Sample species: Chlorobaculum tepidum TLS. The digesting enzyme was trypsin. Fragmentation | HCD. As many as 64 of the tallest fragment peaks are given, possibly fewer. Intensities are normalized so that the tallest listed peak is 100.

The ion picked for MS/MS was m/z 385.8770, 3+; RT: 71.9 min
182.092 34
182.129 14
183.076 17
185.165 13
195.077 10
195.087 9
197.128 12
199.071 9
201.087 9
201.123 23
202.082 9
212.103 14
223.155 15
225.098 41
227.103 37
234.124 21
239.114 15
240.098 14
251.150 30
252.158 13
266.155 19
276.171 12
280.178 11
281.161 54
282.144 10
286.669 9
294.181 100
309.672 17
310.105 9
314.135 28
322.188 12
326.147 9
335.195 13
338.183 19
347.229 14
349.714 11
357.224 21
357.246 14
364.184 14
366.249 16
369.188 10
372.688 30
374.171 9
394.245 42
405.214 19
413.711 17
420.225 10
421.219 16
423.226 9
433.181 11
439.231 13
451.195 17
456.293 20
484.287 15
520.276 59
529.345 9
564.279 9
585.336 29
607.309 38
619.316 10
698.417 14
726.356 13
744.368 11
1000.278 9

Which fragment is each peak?
b2-H2O at 182.092, b2-NH3 at 183.076, internal-LH-CO at 223.155, internal-HS at 225.098, internal-PE at 227.103, internal-LH at 251.150, b5-H2O(2+) at 266.155, y2-H2O at 276.171, b3-H2O at 281.161, b3-NH3 at 282.144, y2 at 294.181, b6-H2O(2+) at 309.672, internal-SPE at 314.135, internal-LHS at 338.183, y6(2+) at 372.688, internal-PEF at 374.171, b4-H2O at 394.245, y3-H2O at 405.214, y7-H2O(2+) at 420.225, y3 at 423.226, internal-HSPE at 451.195, y4 at 520.276, y5 at 607.309, b6-NH3 at 619.316, y6-H2O at 726.356, y6 at 744.368

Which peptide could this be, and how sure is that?
QAVLHSPEFK (near certain)

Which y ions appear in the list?
y2, y3, y4, y5 and y6.

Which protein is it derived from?
Type III restriction system endonuclease (res, Q8KDY3), residues 701 to 710.

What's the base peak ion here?
m/z 294.181 is assigned as y2, that is, the last 2 residues (FK), charge 1+.